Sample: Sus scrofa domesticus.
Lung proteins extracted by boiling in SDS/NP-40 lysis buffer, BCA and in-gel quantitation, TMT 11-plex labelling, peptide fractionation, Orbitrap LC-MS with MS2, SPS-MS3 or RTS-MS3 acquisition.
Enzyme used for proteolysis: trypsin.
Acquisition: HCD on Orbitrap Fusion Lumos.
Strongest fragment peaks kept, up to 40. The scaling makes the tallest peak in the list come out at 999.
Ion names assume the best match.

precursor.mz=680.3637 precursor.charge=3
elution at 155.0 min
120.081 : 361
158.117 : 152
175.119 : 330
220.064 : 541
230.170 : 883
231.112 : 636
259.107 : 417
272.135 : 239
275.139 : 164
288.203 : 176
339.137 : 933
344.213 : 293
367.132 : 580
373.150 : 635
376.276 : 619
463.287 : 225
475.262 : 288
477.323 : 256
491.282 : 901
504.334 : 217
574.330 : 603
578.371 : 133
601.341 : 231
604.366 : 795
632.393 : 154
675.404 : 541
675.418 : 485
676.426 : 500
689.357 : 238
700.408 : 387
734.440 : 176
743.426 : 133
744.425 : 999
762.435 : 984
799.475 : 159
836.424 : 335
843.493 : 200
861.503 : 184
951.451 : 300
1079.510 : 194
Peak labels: y1 = 175.119 | y4 = 475.262 | y5 = 574.330 | y6 = 689.357 | y7 = 836.424 | y8 = 951.451 | y9 = 1079.510 | b1 = 344.213 | b2 = 491.282 | b3 = 604.366 | b4 = 675.404 | b5 = 762.435 | b6 = 861.503 | y2-17 = 272.135 | b5-18 = 744.425 | b6-18 = 843.493 | a2 = 463.287 | a5 = 734.440 | immonium F = 120.081 | tag ion = 230.170
Plausible peptides: {"[TMT6plex]-NFLASVVQDFDVSVNR": "very strong"}
PTMs: a TMT 6/10/11-plex tag on the N-terminus | Molecular formula: C88[13C]4H144N23[15N]O28 | Calculated mass: 2038.0686 Da | Intensity explained: 55% | Observed mass: 2038.069 Da | Residues the ladder does not order: S13-N15